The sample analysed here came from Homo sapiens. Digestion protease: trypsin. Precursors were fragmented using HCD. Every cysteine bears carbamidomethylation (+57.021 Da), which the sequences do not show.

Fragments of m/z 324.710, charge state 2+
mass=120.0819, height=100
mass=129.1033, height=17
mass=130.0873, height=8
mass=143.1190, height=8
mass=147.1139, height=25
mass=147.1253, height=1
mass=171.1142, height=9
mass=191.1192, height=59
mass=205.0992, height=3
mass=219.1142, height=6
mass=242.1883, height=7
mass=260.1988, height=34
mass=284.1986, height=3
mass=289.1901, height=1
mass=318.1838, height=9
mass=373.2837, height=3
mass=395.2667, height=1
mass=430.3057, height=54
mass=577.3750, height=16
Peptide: AFGILK
Chance of being right: 0.80
Competing matches: AFGLLK (0.15)
Annotation (top candidate): {"y1": 147.1139, "y2": 260.1988, "y3": 373.2837, "y4": 430.3057, "y5": 577.3750, "y5^2+": 289.1901, "b2": 219.1142, "y1-H2O": 129.1033, "y1-NH3": 130.0873, "y2-H2O": 242.1883, "a2": 191.1192, "internal GI-CO": 143.1190, "internal GI": 171.1142, "internal FG": 205.0992, "internal GIL": 284.1986, "internal FGI": 318.1838, "immonium F": 120.0819}